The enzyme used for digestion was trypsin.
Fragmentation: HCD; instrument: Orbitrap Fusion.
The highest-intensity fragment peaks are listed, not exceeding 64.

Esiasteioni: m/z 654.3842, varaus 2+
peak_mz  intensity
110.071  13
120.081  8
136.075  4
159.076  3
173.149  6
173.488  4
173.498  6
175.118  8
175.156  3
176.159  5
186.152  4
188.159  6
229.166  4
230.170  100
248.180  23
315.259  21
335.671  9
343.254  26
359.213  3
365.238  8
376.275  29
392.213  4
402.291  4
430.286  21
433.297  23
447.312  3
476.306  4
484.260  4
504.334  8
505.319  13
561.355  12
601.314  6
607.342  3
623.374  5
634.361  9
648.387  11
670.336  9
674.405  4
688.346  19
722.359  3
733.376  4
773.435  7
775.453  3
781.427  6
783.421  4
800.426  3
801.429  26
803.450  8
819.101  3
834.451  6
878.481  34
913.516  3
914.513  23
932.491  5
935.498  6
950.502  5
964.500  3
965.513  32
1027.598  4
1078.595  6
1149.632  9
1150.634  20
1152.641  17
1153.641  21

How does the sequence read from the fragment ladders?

Precursor m/z 654.3842, charge 2+, neutral mass 1306.754 Da.

With water plus a proton (19.018) as the starting point, the y ladder from the C-terminus reads:
y1 376.275: +357.257 = K(+229.16)
y2 505.319: +129.044 = E
y3 634.361: +129.042 = E
y4 781.427: +147.066 = F
y5 878.481: +97.054 = P
y6 965.513: +87.032 = S
Spacing between the final y ion and MH+: 342.25 = L/I with the terminal +229.16

b ions, from the N-terminus, starting at a proton (1.007):
b1 343.254: +342.247 = L/I with the terminal +229.16
b2 430.286: +87.032 = S
b4 674.405: +244.119 = perhaps F + P, or L/I + M (order unknown)
b5 803.450: +129.045 = E
b6 932.491: +129.041 = E
Subtracting water and the last b ion from MH+: 357.26 = K(+229.16)

The spectrum is assigned to (+229.16)-ISPFEEK(+229.16), calculated mass 1306.754 Da. The masses do not tell L from I, so that choice is not read from the ladders.

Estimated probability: 0.99
Peak assignments: intact tag 230.170, y5 878.481, y6 965.513, y1 376.275, b1 343.254, a1 315.259, b2 430.286, y2 505.319, y3 634.361, imm F 120.081, b5 803.450, y4 781.427, b6 932.491, a2 402.291, b4 674.405, a5 775.453